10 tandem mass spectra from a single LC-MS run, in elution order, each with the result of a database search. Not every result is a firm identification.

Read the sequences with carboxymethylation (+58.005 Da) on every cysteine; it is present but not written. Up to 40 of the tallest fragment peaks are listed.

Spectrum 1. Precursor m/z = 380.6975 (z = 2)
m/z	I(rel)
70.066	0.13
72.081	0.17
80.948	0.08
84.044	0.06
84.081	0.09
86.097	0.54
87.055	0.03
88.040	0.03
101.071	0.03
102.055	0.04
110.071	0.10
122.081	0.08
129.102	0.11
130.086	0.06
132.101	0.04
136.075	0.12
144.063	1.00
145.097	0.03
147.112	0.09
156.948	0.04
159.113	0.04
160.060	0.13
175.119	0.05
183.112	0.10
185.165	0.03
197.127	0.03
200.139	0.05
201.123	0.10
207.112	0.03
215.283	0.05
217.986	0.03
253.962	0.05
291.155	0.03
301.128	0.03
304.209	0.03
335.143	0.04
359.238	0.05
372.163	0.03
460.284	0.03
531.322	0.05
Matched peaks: none
Interpretation: not identified

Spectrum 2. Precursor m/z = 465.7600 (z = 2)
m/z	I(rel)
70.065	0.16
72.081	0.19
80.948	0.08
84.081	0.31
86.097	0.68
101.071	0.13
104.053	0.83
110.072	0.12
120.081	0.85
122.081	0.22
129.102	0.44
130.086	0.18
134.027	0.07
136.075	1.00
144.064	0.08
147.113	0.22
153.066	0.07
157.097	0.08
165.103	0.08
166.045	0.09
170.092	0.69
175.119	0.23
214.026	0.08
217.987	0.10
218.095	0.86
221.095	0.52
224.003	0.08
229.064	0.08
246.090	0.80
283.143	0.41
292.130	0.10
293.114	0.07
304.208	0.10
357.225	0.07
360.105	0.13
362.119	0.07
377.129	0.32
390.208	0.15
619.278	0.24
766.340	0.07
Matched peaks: none
Interpretation: no confident match

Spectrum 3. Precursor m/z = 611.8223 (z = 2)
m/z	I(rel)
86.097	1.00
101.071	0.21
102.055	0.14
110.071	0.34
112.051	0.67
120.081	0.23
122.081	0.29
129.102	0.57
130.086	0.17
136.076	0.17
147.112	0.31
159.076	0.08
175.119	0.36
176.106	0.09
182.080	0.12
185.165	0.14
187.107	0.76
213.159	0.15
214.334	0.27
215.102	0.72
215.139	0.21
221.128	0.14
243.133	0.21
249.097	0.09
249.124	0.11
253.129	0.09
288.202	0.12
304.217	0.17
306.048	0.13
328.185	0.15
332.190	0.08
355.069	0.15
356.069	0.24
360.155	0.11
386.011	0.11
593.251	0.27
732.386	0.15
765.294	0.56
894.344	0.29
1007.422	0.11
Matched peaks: none
Interpretation: unknown

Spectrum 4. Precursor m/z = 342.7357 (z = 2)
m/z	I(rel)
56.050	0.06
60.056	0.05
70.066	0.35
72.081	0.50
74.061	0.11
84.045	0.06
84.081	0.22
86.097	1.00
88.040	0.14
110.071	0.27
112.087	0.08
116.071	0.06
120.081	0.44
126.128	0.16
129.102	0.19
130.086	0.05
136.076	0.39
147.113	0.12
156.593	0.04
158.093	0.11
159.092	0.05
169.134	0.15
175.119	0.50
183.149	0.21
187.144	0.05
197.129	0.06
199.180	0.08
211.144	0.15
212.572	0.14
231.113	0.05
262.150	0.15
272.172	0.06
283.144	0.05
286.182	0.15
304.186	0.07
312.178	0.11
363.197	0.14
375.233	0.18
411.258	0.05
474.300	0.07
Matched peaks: none
Interpretation: none found

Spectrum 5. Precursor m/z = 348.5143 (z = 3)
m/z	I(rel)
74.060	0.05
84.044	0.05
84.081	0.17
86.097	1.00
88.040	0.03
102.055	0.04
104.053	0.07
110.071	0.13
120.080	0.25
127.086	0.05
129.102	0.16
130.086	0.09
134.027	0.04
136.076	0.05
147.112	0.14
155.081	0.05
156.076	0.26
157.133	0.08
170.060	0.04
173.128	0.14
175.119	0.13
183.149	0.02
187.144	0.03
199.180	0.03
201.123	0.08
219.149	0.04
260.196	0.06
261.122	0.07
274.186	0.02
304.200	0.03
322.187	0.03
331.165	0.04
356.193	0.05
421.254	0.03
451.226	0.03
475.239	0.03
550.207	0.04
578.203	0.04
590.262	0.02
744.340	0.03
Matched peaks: none
Interpretation: unknown

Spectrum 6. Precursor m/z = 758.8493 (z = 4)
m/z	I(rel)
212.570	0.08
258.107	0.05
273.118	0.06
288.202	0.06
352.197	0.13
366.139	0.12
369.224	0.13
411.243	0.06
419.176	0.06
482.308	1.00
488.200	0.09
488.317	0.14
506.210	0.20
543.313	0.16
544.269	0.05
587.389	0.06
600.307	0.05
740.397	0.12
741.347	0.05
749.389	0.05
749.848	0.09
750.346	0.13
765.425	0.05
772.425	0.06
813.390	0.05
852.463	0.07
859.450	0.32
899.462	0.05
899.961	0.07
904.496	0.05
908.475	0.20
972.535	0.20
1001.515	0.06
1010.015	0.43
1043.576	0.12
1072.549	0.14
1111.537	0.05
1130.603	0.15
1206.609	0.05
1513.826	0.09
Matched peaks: none
Interpretation: no reliable match
Seems to contain ions of: LSGQSAISTQPEAVK, charge 2, m/z 758.40; its peaks: y5 543.313, b6 544.269, y7 772.425, y8 859.450, y9 972.535, y10 1043.576, y11 1130.603

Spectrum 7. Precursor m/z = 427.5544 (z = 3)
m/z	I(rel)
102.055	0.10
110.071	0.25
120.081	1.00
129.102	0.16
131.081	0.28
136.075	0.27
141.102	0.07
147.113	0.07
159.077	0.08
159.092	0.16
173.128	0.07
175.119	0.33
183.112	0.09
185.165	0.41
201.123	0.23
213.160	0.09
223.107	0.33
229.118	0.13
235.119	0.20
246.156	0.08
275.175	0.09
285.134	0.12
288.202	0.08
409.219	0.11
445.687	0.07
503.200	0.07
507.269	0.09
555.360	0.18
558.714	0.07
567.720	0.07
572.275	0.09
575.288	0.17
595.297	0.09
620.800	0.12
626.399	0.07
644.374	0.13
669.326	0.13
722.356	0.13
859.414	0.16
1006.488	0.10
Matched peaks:
175.119: y1
288.202: y2
626.399: y5-H2O
507.269: y8-NH3 2+
223.107: a2
102.055: imm. E
136.075: imm. Y
Interpretation: SYQEELDKLR (confidence 0.35)
Probably mixed in: VLSAPPHFHFGQTNR, charge 4, m/z 427.72; its peaks: b2 213.160, y5 575.288, y6 722.356, y7 859.414, y8 1006.488

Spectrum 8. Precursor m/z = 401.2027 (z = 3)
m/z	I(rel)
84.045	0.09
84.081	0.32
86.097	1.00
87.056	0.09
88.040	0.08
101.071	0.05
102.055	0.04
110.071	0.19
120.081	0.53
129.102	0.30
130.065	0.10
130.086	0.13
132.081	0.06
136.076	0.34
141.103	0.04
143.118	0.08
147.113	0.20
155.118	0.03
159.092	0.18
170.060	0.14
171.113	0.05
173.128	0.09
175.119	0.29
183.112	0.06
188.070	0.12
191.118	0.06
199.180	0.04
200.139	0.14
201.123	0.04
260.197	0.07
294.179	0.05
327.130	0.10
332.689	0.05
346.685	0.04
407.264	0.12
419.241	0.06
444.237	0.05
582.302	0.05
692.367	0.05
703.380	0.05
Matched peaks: none
Interpretation: no peptide assigned

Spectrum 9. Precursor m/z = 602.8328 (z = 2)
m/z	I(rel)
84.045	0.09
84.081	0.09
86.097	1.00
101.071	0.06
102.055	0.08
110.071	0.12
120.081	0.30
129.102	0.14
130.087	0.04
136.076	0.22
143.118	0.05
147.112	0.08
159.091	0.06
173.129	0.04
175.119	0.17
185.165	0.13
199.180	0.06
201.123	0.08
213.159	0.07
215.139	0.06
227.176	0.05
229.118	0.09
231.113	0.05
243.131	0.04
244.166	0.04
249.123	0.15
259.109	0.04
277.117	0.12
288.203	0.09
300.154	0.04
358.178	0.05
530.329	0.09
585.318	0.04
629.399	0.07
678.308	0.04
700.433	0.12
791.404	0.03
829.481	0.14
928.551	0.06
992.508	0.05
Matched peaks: none
Interpretation: none found

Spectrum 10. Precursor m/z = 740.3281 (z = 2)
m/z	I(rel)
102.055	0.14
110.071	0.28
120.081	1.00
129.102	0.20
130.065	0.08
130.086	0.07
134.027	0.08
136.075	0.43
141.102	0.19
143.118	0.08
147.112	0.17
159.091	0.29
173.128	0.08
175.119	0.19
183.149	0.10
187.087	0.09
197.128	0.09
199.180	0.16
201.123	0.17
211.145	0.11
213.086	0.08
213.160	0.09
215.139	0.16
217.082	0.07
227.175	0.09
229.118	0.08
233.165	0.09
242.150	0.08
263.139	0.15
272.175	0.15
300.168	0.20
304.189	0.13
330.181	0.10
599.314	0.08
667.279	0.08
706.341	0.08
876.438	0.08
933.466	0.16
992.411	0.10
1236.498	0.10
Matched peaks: none
Interpretation: no confident match

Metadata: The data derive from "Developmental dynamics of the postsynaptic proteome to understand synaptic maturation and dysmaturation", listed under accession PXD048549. Species listed for the study: Callithrix jacchus and Mus musculus. Sample conditions: health: normal; time: adult; extract: postsynaptic density fraction. Protease used: trypsin. Fragmentation: HCD; instrument: Q Exactive HF-X.